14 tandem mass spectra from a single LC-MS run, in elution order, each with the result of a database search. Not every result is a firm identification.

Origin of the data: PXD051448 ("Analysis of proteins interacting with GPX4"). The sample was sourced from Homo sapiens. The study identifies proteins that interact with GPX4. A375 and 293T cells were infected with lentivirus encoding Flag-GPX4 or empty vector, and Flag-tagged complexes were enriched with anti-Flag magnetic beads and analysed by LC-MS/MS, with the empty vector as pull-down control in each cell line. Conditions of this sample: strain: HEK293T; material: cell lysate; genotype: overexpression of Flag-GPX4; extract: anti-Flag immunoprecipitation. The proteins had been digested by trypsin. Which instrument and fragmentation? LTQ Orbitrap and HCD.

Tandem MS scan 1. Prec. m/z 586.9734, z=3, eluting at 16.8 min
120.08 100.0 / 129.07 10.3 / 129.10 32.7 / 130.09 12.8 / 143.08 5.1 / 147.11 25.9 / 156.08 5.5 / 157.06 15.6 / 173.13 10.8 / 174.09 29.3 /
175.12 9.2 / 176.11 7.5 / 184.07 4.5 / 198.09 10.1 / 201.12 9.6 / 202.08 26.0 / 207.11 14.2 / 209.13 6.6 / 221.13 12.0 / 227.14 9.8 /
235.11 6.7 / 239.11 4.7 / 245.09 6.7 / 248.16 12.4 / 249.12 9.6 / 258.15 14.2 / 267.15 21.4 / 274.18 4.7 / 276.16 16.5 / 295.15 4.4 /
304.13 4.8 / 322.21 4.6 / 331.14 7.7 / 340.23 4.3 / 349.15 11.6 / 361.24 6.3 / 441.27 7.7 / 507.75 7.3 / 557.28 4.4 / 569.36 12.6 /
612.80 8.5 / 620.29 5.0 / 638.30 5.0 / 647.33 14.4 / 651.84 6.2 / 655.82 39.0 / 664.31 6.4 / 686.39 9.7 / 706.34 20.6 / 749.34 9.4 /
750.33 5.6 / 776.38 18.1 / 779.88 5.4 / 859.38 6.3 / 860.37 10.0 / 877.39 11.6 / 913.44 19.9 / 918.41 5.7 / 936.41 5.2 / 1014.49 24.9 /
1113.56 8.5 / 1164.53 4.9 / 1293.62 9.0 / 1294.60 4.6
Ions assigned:
120.08: imm(F)
129.10: y1-H2O+
130.09: y1-NH3+
147.11: y1+
258.15: y2-H2O+
276.16: y2+
620.29: y5+
749.34: y6+
859.38: y7-H2O+
860.37: y7-NH3+
877.39: y7+
Leading candidate: KINTKFFQEENTEK as its M+3 isotope (prob. 90%)
Calculated mass: 1754.8839 Da
Bond coverage: 5 of 13
Protein match: 26S proteasome non-ATPase regulatory subunit 12 (PSMD12, O00232)
Organism: Homo sapiens
Residues whose order the peaks leave open: K1-F7, E10-T12

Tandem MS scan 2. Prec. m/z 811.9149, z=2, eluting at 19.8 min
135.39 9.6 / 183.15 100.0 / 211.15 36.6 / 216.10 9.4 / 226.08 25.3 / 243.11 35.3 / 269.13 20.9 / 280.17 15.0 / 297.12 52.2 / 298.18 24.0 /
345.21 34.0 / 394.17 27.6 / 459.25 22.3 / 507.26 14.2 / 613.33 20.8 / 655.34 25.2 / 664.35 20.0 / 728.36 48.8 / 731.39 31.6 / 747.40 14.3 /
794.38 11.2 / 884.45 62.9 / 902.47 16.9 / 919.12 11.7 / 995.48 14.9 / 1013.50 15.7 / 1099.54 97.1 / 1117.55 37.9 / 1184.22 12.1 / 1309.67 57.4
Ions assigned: nothing assigned
Leading candidate: no reliable match

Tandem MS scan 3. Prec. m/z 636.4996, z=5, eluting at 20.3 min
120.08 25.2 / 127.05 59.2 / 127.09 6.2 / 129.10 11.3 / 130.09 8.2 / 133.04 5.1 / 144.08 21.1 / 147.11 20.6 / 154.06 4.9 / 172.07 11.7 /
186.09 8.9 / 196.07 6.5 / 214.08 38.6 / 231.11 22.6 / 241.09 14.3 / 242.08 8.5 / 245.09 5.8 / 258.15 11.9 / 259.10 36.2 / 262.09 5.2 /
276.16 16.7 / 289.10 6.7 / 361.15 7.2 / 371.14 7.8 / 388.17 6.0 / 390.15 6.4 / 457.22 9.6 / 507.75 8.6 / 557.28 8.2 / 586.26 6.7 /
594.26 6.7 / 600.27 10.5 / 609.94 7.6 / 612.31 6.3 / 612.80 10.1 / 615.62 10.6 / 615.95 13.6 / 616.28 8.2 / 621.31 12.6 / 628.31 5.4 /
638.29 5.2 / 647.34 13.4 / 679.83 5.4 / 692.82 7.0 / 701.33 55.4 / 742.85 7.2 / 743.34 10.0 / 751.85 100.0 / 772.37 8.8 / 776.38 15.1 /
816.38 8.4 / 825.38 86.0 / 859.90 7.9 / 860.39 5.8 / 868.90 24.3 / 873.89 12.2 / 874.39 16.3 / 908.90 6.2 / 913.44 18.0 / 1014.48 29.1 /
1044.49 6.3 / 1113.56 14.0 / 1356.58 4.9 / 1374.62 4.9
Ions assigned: nothing assigned
Leading candidate: no confident match

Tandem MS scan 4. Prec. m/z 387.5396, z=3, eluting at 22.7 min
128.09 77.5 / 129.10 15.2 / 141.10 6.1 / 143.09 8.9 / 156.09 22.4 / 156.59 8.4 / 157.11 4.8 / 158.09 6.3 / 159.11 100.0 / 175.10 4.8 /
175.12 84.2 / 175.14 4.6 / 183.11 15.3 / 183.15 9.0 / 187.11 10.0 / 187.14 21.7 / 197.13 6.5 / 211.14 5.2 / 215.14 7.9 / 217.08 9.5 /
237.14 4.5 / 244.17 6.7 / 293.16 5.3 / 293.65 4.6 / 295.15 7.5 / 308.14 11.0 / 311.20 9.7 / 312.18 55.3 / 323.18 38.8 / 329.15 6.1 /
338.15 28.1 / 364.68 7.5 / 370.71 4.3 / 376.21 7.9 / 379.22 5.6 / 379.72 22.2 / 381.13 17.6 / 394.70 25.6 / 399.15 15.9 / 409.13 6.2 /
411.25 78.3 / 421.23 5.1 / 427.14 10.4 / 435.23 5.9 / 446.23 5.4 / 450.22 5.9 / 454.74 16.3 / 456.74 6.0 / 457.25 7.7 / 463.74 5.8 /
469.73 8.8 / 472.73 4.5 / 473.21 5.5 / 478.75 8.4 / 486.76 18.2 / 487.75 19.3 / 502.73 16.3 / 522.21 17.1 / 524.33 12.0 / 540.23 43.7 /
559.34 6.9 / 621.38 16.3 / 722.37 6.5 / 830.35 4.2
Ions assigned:
156.59: y2++
157.11: y1-H2O+
158.09: y1-NH3+
159.11: a2+
175.12: y1+
183.15: internal LP-CO
187.11: b2+
211.14: internal LP
237.14: internal VH
295.15: y2-NH3+
311.20: y5++
312.18: y2+
399.15: a4+
409.13: b4-H2O+
411.25: y3+
427.14: b4+
478.75: y8-H2O++
487.75: y8++
522.21: b5-H2O+
524.33: y4+
540.23: b5+
621.38: y5+
Leading candidate: SVSELPIVHR, carrying an aluminium ion in place of three protons (+23.958 Da) at an undetermined site (prob. 90%)

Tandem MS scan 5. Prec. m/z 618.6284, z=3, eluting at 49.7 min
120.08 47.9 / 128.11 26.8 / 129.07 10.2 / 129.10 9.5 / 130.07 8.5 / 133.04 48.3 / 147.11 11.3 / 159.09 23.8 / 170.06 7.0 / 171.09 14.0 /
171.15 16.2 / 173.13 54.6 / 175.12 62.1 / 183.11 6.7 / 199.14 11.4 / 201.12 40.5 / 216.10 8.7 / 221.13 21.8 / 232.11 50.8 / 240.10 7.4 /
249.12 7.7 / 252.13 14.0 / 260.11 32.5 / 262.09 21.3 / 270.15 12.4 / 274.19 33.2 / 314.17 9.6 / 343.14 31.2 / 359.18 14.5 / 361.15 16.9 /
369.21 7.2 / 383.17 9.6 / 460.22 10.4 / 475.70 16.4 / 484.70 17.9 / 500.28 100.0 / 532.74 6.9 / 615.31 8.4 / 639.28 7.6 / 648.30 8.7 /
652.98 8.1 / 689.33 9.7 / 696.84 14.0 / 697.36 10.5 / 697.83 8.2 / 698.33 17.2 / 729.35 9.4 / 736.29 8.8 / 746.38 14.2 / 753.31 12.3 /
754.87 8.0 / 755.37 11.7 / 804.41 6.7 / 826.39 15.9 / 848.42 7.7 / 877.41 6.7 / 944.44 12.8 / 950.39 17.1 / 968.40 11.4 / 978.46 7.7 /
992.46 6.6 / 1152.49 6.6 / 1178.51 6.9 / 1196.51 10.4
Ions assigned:
133.04: imm(C(cam))
171.15: internal VV-CO
173.13: a2+
175.12: y1+
183.11: b2-H2O+
199.14: internal VV
201.12: b2+
216.10: internal SQ
232.11: internal C[Carbamidomethyl]V-CO
260.11: internal C[Carbamidomethyl]V
262.09: internal TC[Carbamidomethyl]
274.19: y2+
314.17: internal VVD
343.14: b3-H2O+
359.18: internal C[Carbamidomethyl]VV
361.15: b3+
460.22: b4+
475.70: y8-H2O++
484.70: y8++
500.28: y4+
532.74: y9-NH3++
648.30: y11++
697.83: y12++
736.29: y6-NH3+
753.31: y6+
755.37: b7-H2O+
950.39: y8-H2O+
968.40: y8+
1178.51: y10-H2O+
1196.51: y10+
Leading candidate: VTC[Carbamidomethyl]VVVDISQNDPEVR with an aluminium ion in place of three protons (+23.958 Da); the site is not settled (prob. 90%)

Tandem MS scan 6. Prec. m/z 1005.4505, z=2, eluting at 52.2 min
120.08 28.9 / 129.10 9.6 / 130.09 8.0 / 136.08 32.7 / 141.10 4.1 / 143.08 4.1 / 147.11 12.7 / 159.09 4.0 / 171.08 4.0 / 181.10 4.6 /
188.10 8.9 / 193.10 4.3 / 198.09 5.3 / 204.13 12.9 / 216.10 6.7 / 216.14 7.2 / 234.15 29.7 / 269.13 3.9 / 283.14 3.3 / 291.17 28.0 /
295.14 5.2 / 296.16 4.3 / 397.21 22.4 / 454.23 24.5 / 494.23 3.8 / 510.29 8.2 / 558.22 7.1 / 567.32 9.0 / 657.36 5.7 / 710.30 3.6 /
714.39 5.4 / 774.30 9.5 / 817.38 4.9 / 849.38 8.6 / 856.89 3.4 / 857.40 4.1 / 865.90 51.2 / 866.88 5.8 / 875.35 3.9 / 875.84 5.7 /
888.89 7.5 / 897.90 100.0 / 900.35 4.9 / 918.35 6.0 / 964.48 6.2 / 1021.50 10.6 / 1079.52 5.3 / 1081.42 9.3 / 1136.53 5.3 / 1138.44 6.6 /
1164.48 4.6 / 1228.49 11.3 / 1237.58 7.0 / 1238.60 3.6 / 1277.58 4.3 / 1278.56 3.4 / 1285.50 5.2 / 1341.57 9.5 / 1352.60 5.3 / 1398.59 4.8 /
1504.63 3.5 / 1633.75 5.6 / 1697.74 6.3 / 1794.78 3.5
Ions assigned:
120.08: imm(F)
129.10: y1-H2O+
130.09: y1-NH3+
136.08: imm(Y)
147.11: y1+
188.10: a2+
198.09: b2-H2O+
216.10: b2+
216.14: y2-H2O+
234.15: y2+
295.14: b3-H2O+
296.16: internal TPP
397.21: y3+
494.23: b5-NH3+
510.29: y4+
558.22: internal PPTM[Oxidation]D
657.36: y5+
849.38: y14++
865.90: y15-CH4SO++
888.89: y15-H2O++
897.90: y15++
964.48: y8+
1136.53: y9+
1237.58: y10+
1352.60: y11+
1633.75: y14-CH4SO+
1697.74: y14+
1794.78: y15+
Leading candidate: NTPPTM[Oxidation]DTD[Carbamidomethyl]GSYFLYSK (prob. 45%); else something unlisted (prob. 55%)

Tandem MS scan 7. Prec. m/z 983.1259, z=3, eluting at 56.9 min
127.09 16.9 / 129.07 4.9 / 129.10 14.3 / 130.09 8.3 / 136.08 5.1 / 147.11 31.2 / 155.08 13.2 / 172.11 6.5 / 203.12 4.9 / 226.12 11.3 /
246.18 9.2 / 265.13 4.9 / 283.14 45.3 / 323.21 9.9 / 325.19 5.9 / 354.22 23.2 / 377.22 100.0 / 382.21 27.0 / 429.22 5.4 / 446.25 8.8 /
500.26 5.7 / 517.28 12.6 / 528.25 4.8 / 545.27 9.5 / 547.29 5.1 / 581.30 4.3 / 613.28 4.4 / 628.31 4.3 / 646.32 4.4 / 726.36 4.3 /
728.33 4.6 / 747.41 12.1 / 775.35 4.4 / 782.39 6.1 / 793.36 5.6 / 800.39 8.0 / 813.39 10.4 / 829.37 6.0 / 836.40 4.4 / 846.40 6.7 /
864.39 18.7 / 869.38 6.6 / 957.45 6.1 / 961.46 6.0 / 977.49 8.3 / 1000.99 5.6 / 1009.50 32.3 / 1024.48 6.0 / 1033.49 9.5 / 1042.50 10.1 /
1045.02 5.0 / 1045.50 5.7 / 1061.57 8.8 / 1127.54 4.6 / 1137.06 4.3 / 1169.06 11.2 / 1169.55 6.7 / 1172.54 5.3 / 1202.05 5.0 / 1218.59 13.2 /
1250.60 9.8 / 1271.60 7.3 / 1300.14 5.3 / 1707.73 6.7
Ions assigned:
127.09: a2+
129.10: y1-H2O+
130.09: y1-NH3+
136.08: imm(Y)
147.11: y1+
155.08: b2+
226.12: internal PQ
246.18: y2+
265.13: b3-H2O+
283.14: b3+
323.21: internal PPK
325.19: internal PQV
354.22: a4+
377.22: y3+
382.21: b4+
517.28: a5+
528.25: b5-NH3+
545.27: b5+
581.30: internal PPKEE
628.31: b6-H2O+
646.32: b6+
775.35: b7-H2O+
793.36: b7+
800.39: b8-CH4SO+
836.40: a8+
864.39: b8+
1033.49: y18-H2O++
1042.50: y18++
1202.05: y21++
1271.60: y11+
Leading candidate: GPQVYTM[Oxidation]APPKEEMTQSQVSITC[Trioxidation]MVK (prob. 85%); else something unlisted (prob. 15%)
Calculated mass: 2946.3483 Da
Error: +2.6 ppm
Bond coverage: 11 of 25
Residues whose order the peaks leave open: G1-P2, P9-T15, Q16-C23

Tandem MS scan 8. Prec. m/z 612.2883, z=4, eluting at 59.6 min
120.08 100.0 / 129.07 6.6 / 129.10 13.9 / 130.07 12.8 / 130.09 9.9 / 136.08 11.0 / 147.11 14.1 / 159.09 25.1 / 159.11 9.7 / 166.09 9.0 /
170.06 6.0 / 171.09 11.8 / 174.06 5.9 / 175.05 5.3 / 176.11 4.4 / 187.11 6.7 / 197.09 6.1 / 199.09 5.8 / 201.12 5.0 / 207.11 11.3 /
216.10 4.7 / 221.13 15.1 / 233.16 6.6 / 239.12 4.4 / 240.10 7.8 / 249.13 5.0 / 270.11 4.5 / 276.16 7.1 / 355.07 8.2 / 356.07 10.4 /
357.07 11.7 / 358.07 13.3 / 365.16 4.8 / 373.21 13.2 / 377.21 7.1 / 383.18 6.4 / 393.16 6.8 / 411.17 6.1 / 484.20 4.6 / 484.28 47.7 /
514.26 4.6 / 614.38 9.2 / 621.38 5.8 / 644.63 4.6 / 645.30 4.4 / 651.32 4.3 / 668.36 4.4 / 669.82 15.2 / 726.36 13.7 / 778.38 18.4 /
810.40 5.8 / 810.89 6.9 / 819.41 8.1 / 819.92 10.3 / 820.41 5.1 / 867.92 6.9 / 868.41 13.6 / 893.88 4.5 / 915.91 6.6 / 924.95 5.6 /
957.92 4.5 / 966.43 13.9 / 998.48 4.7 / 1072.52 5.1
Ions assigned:
120.08: imm(F)
129.10: y1-H2O+
130.07: y2-NH3++
130.09: y1-NH3+
147.11: y1+
249.13: y4-NH3++
276.16: y2+
377.21: y3+
514.26: y4+
651.32: y5+
669.82: y11++
726.36: y12++
810.40: y14-H2O++
810.89: y14-NH3++
819.41: y14++
819.92: y14++ 13C
998.48: y8-NH3+
1072.52: y9+
Leading candidate: QGNTFTC[Carbamidomethyl]SVLHEGLHNHHTEK (prob. 90%)
Calculated mass: 2445.1244 Da
Error: -0.1 ppm
Bond coverage: 9 of 20
Termini: one end was not made by the enzyme
Residues whose order the peaks leave open: Q1-C7, S8-V9, H11-E12, G13-N16

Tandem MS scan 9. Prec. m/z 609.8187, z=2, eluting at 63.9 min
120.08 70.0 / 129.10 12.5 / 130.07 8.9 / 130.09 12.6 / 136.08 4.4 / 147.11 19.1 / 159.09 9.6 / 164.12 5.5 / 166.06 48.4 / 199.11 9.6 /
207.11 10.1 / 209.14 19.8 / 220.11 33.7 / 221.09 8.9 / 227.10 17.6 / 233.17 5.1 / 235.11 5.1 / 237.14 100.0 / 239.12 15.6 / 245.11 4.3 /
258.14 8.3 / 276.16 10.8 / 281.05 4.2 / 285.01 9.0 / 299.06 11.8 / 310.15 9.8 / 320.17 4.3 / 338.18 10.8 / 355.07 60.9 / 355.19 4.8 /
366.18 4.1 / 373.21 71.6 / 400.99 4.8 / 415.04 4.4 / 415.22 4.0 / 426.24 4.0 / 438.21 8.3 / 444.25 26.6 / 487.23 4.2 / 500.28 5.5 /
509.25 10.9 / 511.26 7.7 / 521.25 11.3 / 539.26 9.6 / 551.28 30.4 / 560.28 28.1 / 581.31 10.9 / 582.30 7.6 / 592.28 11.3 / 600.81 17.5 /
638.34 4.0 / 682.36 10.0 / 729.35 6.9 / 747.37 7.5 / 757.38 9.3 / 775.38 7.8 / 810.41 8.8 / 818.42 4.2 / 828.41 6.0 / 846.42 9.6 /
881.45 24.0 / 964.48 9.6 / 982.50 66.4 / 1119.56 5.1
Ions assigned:
129.10: y1-H2O+
130.09: y1-NH3+
147.11: y1+
199.11: internal PE-CO
209.14: a2+
227.10: internal PE
237.14: b2+
258.14: y2-H2O+
276.16: y2+
310.15: internal HTA
320.17: b3-H2O+
338.18: b3+
373.21: y3+
426.24: y4-H2O+
438.21: internal HTAQ
444.25: y4+
551.28: y10-H2O++
560.28: y10++
581.31: y5+
600.81: precursor-H2O++
682.36: y6+
757.38: b7-H2O+
775.38: b7+
810.41: y7+
828.41: b8-H2O+
846.42: b8+
881.45: y8+
964.48: y9-H2O+
982.50: y9+
1119.56: y10+
Leading candidate: VHTAQTHAPEK (prob. 99%)
Calculated mass: 1217.6153 Da
Error: +6.2 ppm
Bond coverage: 10 of 10
Termini: one end was not made by the enzyme
Residues whose order the peaks leave open: none

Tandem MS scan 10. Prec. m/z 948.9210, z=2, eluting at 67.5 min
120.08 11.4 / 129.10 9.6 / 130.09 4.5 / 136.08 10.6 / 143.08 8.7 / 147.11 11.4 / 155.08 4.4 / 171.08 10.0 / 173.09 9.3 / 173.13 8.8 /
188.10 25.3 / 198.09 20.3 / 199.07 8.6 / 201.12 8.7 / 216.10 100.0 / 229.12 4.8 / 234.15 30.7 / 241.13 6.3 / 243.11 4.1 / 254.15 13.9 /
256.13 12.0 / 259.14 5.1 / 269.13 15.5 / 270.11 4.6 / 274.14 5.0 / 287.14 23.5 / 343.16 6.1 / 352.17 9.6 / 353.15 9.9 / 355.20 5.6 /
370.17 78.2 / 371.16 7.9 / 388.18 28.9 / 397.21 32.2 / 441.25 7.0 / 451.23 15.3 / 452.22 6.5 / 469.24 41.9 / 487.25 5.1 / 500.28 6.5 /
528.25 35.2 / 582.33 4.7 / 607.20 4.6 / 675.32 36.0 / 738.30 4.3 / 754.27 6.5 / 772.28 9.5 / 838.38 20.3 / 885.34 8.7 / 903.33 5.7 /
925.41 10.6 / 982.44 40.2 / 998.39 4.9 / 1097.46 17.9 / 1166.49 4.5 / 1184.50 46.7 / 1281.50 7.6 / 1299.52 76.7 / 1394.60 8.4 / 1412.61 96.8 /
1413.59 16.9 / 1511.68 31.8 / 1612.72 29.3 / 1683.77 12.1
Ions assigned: nothing assigned
Leading candidate: no peptide assigned

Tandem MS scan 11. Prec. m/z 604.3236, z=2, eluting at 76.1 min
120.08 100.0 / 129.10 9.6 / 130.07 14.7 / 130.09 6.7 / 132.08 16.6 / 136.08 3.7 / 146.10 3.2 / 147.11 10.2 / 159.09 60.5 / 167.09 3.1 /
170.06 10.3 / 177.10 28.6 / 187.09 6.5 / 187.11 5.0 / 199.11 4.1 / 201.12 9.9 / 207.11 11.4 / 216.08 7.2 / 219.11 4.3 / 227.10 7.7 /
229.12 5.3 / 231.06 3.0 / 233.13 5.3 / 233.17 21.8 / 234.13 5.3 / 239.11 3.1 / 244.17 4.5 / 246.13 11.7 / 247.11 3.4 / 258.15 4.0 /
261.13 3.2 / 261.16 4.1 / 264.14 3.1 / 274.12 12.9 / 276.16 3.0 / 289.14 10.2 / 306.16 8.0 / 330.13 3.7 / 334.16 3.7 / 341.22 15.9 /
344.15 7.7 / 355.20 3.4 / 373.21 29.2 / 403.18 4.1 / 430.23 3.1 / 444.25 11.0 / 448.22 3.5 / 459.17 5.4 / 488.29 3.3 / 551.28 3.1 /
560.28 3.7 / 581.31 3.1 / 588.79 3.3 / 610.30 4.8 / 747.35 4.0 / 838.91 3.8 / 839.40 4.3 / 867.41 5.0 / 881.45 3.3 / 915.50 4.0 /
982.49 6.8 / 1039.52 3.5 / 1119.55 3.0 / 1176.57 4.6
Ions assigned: nothing assigned
Leading candidate: no peptide assigned

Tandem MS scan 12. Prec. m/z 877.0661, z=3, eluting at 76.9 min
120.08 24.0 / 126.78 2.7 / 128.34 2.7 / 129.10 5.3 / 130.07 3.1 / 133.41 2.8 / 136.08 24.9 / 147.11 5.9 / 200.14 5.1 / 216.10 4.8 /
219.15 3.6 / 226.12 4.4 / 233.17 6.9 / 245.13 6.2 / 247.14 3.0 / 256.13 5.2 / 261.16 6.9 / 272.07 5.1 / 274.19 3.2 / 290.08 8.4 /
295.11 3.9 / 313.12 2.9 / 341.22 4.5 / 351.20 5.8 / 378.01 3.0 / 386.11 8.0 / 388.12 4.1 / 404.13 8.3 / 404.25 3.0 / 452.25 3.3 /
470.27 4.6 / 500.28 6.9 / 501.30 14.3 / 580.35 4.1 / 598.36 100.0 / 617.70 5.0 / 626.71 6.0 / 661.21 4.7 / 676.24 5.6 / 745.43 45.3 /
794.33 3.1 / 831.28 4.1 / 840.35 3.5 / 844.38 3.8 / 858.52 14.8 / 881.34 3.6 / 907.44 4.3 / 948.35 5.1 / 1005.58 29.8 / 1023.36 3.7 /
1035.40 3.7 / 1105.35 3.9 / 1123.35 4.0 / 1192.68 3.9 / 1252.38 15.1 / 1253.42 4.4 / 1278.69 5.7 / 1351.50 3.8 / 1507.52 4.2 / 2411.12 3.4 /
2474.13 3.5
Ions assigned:
120.08: imm(F)
129.10: y1-H2O+
147.11: y1+
233.17: internal FI-CO
245.13: internal FP
261.16: internal FI
272.07: b2-H2O+
290.08: b2+
351.20: internal PPK[Formyl]
386.11: b3-H2O+
404.13: b3+
404.25: y3+
452.25: internal PPK[Formyl]T
501.30: y4+
580.35: y5-H2O+
598.36: y5+
661.21: b5+
745.43: y6+
858.52: y7+
1005.58: y8+
1105.35: b10-H2O+
1123.35: b10+
1252.38: b11+
1278.69: y11+
1507.52: b14-H2O+
Leading candidate: EC[Carbamidomethyl]NPC[Carbamidomethyl]GC[Carbamidomethyl]TGSEVSSVFIFPPK[Formyl]TK (prob. 90%)
Calculated mass: 2628.1658 Da
Error: +4.0 ppm
Bond coverage: 13 of 22
Residues whose order the peaks leave open: E1-C2, P4-C5, G6-S10, S13-V15, K21-T22

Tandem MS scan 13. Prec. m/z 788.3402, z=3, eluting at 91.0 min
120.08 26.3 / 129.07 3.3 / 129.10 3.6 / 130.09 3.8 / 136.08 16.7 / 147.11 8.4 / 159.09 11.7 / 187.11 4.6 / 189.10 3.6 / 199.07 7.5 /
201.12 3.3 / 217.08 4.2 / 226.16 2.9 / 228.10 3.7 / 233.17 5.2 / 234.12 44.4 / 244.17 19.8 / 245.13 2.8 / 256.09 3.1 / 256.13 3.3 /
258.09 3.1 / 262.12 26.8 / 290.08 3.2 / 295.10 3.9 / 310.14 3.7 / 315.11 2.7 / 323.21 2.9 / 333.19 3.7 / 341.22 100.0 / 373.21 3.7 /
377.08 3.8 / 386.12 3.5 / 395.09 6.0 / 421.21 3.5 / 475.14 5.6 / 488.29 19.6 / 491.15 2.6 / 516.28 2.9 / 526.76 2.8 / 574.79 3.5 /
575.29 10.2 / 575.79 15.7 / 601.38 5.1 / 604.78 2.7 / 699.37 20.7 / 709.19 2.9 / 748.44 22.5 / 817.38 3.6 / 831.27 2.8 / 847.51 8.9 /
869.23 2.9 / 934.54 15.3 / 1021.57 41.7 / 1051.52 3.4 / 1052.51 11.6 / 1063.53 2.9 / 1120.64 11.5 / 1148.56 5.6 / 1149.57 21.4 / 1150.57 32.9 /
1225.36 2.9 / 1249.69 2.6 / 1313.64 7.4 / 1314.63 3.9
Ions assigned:
120.08: imm(F)
129.10: y1-H2O+
130.09: y1-NH3+
147.11: y1+
187.11: internal VS
199.07: internal SE-H2O
217.08: internal SE
226.16: y2-H2O+
244.17: y2+
245.13: internal FP
258.09: internal PC[Carbamidomethyl]
315.11: internal PC[Carbamidomethyl]G
323.21: y3-H2O+
341.22: y3+
373.21: internal VSSV
377.08: b3-H2O+
395.09: b3+
475.14: internal PC[Carbamidomethyl]GC[Carbamidomethyl]
488.29: y4+
601.38: y5+
709.19: b6+
748.44: y6+
847.51: y7+
869.23: b7+
934.54: y8+
1021.57: y9+
1120.64: y10+
1225.36: b11-H2O+
1249.69: y11+
Leading candidate: EC[Trioxidation]NPC[Carbamidomethyl]GC[Carbamidomethyl]TGSEVSSVFIFPPK (prob. 85%); else something unlisted (prob. 15%)
Calculated mass: 2361.9916 Da
Error: +3.0 ppm
Bond coverage: 14 of 20
Residues whose order the peaks leave open: E1-N3, P4-G6, T8-S10

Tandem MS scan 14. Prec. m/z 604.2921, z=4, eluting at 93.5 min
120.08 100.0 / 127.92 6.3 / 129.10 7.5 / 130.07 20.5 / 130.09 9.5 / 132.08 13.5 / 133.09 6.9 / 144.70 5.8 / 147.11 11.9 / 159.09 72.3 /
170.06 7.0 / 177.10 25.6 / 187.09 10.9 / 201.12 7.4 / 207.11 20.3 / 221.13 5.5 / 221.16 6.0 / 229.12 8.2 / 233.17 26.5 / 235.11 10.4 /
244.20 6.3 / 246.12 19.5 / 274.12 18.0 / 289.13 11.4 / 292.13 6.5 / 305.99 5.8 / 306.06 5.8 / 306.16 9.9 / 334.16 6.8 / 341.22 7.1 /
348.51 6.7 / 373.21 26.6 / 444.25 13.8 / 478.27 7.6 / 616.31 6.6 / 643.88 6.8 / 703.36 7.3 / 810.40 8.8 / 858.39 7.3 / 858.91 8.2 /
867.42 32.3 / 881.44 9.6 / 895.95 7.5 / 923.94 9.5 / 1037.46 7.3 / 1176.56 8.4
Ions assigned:
120.08: imm(F)
129.10: y1-H2O+
130.07: y2-NH3++
130.09: y1-NH3+
147.11: y1+
159.09: imm(W)
201.12: internal ID-CO
207.11: a2+
229.12: internal ID
235.11: b2+
246.12: internal SW-CO
274.12: internal SW
306.16: internal WF-CO
334.16: internal WF
373.21: y3+
444.25: y4+
616.31: y16+++
810.40: y7+
858.39: b14-NH3++
858.91: y15-NH3++
867.42: y15++
881.44: y8+
923.94: y16++
1176.56: y10+
Leading candidate: FSWFIDDVEVH[Carbamidomethyl]TAQTHAPEK (prob. 15%); else [Carbamidomethyl]-FSWFIDDVEVHTAQTHAPEK (prob. 10%); else something unlisted (prob. 75%)
The fragments leave the site open.